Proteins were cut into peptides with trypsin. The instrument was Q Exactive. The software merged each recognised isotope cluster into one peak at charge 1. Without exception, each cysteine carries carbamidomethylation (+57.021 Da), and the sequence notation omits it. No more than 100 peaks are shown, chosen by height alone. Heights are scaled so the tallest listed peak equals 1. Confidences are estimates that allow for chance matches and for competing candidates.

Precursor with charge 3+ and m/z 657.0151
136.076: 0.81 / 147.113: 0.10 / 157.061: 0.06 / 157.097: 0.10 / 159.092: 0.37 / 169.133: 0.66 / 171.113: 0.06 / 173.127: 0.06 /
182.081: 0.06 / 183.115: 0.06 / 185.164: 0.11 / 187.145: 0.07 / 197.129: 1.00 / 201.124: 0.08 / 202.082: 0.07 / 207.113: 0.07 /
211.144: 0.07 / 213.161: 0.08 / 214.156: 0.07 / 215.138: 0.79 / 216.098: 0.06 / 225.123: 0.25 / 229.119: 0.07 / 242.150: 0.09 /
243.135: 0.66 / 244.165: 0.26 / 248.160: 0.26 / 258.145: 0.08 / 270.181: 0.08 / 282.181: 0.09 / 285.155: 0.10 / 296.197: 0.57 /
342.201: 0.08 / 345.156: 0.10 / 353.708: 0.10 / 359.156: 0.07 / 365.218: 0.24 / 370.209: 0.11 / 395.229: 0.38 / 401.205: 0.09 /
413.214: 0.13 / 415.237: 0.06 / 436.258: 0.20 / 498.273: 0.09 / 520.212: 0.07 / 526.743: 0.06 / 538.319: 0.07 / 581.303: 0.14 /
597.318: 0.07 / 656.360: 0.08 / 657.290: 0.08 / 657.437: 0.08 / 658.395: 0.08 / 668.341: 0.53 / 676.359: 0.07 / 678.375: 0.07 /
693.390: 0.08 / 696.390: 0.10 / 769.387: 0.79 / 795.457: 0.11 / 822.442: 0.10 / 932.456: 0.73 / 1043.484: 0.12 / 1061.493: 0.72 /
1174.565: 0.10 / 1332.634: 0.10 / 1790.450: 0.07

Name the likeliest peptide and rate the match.
  ELVPVVSALEYTSWFTK, 0.99

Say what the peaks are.
136.076 imm. Y, 147.113 y1, 159.092 imm. W, 169.133 internal VP-CO, 185.164 internal LV-CO, 197.129 internal VP, 213.161 internal LV, 215.138 a2, 225.123 b2-H2O, 243.135 b2, 248.160 y2, 258.145 internal VSA, 296.197 internal VPV, 342.201 b3, 395.229 y3, 401.205 internal SALE, 538.319 b5, 581.303 y4, 668.341 y5, 769.387 y6, 795.457 b8, 932.456 y7, 1043.484 y8-H2O, 1061.493 y8, 1174.565 y9, 1332.634 y11

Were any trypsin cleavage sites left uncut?
It has none.

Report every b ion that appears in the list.
b2, b3, b5 and b8.